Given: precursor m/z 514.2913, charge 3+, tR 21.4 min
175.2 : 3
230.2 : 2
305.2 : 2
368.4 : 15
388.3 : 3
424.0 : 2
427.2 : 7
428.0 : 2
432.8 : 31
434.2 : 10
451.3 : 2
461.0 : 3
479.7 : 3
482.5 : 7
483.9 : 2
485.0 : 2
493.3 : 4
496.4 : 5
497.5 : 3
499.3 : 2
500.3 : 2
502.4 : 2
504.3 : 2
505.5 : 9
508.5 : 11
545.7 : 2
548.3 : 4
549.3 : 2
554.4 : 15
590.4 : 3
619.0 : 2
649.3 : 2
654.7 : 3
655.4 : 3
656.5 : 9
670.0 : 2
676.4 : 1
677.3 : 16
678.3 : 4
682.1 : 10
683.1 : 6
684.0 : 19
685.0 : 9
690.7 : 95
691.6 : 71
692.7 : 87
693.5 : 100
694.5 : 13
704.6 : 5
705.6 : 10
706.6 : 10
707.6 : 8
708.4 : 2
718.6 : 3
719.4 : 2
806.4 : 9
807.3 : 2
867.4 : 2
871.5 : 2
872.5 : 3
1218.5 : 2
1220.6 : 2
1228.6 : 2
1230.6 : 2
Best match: (+304.21)-ENEEQK(+304.21)R (confidence 0.98)
Elemental formula: C52[13C]14H111N15[15N]4O22; Precursor mass error: +1.2 ppm; From protein: Glutamate dehydrogenase 1, mitochondrial (Glud1, P10860); Taxon: Rattus norvegicus; Order taken from the database: Q5-K6
Labelled peaks: y1 +R 175.2, y3(2+) +QK(+304.21) 368.4, y4(2+) +E 432.8, y6(2+) +NE 554.4, b1 +(+304.21)-E 434.2, b2 +N 548.3, b3 +E 677.3, b4 +E 806.4, b6(2+) +QK(+304.21) 684.0, y2-NH3 590.4, precursor-H2O(3+) 508.5, b2+i 549.3, b3+i 678.3, b4+i 807.3

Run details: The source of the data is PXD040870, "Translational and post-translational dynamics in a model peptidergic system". The sample under study is from Rattus norvegicus. Tissue lysed, trypsin digested, TMTpro 16-plex labelled and pooled; high pH reversed-phase fractionation (20 fractions) or TiO2/FeNTA phosphopeptide enrichment; nano-LC Orbitrap Fusion Lumos, SPS-MS3. The sample: strain: Sprague Dawley; material: supraoptic nucleus (neuronal cell bodies); group: treatments mixed within TMT plex: control and 48 h water deprivation; fraction: 13. The sample was digested using trypsin. Fragmentation by CID; spectra measured on Orbitrap Fusion Lumos. Fragment masses are of low resolution, good to about 0.5 m/z.